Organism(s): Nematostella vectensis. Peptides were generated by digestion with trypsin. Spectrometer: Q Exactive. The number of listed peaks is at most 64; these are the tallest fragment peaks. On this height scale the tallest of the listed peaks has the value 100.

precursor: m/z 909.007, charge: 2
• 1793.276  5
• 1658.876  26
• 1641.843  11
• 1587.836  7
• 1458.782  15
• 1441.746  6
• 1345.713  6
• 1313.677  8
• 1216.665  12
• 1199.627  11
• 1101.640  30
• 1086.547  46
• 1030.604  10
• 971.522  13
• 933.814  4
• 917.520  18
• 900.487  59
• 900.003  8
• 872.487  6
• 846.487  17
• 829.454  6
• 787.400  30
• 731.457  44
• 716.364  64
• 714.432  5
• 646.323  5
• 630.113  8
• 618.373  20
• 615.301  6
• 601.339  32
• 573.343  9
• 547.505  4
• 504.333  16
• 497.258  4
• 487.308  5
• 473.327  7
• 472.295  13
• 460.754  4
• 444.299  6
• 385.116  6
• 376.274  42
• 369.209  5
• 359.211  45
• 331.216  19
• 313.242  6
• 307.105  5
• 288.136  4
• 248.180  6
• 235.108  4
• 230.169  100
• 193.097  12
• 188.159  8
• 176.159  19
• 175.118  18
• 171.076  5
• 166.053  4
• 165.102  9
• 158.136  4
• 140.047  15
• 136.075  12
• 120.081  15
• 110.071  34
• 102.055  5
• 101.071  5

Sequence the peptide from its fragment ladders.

In neutral form, the 2+ precursor at m/z 909.007 has a mass of 1815.999 Da.

y-ion series, C-terminus onward, starting at 19.018 (water plus a proton):
y1 376.274: +357.256 = K(+229.16)
y2 504.333: +128.059 = Q
y3 618.373: +114.040 = N
y4 731.457: +113.084 = L/I
y5 846.487: +115.030 = D
y6 917.520: +71.033 = A
y7 1030.604: +113.084 = L/I
y8 1101.640: +71.036 = A
y9 1216.665: +115.025 = D
y10 1345.713: +129.048 = E
y11 1458.782: +113.069 = L/I
Difference between MH+ and the last y ion: 358.22 = E with the terminal +229.16

b series read N-terminus first; origin at a proton (1.007):
b1 359.211: +358.204 = E with the terminal +229.16
b2 472.295: +113.084 = L/I
b3 601.339: +129.044 = E
b4 716.364: +115.025 = D
b5 787.400: +71.036 = A
b6 900.487: +113.087 = L/I
b7 971.522: +71.035 = A
b8 1086.547: +115.025 = D
b9 1199.627: +113.080 = L/I
b10 1313.677: +114.050 = N
b11 1441.746: +128.069 = Q
Remaining mass between the last b ion and MH+ - H2O: 357.25 = K(+229.16)

Calculated mass 1815.998 Da; matched peptide (tmt)-ELEDALADLNQK(tmt). The mass differences alone cannot distinguish L from I.

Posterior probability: 0.99
Fragment ions:
mz,ion
101.071,immonium Q
102.055,immonium E
230.169,tag ion
331.216,a1
359.211,b1
376.274,y1
444.299,a2
472.295,b2
487.308,y2-NH3
504.333,y2
573.343,a3
601.339,b3
618.373,y3
714.432,y4-NH3
716.364,b4
731.457,y4
787.400,b5
829.454,y5-NH3
846.487,y5
872.487,a6
900.003,precursor-H2O^2
900.487,b6
917.520,y6
971.522,b7
1030.604,y7
1086.547,b8
1101.640,y8
1199.627,b9
1216.665,y9
1313.677,b10
1345.713,y10
1441.746,b11
1458.782,y11